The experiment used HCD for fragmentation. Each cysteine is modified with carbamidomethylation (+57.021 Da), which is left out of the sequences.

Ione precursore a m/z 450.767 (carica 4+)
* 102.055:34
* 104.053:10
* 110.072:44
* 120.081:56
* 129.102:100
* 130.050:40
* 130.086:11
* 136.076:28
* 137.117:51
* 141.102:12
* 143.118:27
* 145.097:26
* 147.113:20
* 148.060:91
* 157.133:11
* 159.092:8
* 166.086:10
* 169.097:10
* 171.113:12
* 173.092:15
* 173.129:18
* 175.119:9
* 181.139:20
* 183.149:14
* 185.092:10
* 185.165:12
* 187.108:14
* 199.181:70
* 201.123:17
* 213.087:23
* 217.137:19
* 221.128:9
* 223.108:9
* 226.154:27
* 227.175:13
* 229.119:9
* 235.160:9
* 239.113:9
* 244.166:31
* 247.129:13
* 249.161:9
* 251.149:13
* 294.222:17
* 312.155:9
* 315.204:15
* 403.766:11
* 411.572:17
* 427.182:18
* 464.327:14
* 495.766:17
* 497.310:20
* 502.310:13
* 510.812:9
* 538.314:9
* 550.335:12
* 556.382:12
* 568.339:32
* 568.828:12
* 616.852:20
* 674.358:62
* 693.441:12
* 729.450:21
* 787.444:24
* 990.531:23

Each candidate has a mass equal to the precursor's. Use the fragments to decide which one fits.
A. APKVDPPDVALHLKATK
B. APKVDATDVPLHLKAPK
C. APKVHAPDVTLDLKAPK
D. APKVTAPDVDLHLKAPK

APKVTAPDVDLHLKAPK (D).

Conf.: 99%
Marked peaks:
mz,ion
129.102,y(1)-H2O
110.072,imm. H
568.339,b(6)
244.166,y(2)
226.154,y(2)-H2O
497.310,b(5)
147.113,y(1)
616.852,y(11)^2+
427.182,internal PDVD
411.572,y(11)^3+
315.204,y(3)
550.335,b(6)-H2O
556.382,y(5)
141.102,a(2)
693.441,y(6)
403.766,y(7)^2+
130.086,y(1)-NH3
169.097,b(2)
249.161,b(5)^2+
312.155,internal PDV
510.812,y(9)^2+